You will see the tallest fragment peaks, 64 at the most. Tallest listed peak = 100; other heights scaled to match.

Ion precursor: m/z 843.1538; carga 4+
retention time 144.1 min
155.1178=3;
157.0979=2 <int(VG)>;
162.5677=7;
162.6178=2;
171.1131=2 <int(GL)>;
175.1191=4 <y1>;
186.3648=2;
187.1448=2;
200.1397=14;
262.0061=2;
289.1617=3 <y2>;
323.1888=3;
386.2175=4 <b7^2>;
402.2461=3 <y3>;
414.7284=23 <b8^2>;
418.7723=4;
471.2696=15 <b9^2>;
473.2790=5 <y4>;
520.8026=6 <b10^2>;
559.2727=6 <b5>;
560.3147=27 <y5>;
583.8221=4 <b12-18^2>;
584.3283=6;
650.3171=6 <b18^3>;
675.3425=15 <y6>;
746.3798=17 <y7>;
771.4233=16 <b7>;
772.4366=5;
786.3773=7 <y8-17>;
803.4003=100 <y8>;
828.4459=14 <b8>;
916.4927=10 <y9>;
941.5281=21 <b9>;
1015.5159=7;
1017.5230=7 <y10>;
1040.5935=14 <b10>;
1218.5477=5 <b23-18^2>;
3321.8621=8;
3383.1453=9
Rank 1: HGHLNIVGLVGSIDNDFC(cam)GTDMTIGADSALNR
Estimated confidence: almost certain, 99%
Modified residues: carbamidomethylation on C18
Formula: C141H225N43O49S2
Calculated monoisotopic mass: 3368.5878 Da
Matched intensity: 82%
Bond coverage: 16 of 31
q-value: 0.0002
Order not shown by the fragments: H1-N5, I6-V7, G11-C18, G19-M22

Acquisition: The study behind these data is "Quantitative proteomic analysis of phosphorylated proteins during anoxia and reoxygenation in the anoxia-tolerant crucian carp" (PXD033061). Organism(s): Carassius carassius. The sample: material: brain; extract: phosphopeptides (TiO2 enrichment). The digestion used trypsin. Acquisition instrument: Q Exactive.